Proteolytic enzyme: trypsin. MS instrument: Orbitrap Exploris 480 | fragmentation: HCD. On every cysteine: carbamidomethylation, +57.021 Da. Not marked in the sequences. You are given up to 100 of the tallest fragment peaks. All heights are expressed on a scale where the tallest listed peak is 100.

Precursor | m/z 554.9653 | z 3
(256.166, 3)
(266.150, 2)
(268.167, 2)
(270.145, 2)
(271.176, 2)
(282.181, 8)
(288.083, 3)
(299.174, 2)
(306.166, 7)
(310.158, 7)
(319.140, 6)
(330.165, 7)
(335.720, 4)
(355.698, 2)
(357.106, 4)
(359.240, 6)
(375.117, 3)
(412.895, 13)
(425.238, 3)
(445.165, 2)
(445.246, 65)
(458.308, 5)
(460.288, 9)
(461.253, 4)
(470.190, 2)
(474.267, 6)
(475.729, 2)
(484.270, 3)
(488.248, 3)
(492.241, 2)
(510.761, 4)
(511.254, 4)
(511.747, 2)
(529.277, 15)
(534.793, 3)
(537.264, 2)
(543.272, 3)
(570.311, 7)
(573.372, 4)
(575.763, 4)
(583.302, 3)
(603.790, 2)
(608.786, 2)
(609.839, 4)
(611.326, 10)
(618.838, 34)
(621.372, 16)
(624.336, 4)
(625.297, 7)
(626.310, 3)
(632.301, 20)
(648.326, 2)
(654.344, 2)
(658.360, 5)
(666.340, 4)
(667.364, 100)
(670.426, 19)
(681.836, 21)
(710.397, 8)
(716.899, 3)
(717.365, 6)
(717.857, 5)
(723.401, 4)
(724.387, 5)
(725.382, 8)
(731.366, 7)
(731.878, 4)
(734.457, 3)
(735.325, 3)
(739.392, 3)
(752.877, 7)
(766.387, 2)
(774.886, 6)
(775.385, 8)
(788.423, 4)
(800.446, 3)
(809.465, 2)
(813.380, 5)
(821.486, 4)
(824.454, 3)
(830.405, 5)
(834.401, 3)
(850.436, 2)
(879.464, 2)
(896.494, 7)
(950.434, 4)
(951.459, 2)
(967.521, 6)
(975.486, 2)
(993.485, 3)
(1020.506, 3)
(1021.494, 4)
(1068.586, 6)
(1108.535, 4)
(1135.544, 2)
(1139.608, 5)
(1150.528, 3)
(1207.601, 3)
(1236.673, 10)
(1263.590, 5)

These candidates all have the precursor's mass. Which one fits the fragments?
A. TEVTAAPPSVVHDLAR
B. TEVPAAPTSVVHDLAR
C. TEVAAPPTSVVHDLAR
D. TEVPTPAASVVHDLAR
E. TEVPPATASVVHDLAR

E, that is, TEVPPATASVVHDLAR. Compare the matched b and y ions: 11 for A, 14 for B, 12 for C, 15 for D and 18 for E.

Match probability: 0.99
Interpreted peaks:
- 667.364: y13++
- 445.246: y13+++
- 618.838: y12++
- 611.326: y5
- 1236.673: y12
- 710.397: y6
- 330.165: b3
- 306.166: y5++
- 896.494: y8
- 570.311: y11++
- 359.240: y3
- 474.267: y4
- 1068.586: y10
- 1139.608: y11
- 658.360: y13-H2O++
- 609.839: y12-H2O++
- 534.793: y10++
- 716.899: y14++
- 484.270: y9++
- 270.145: int(PAT)
- 879.464: y8-NH3
- 809.465: y7
- 266.150: int(PPA)
- 355.698: y6++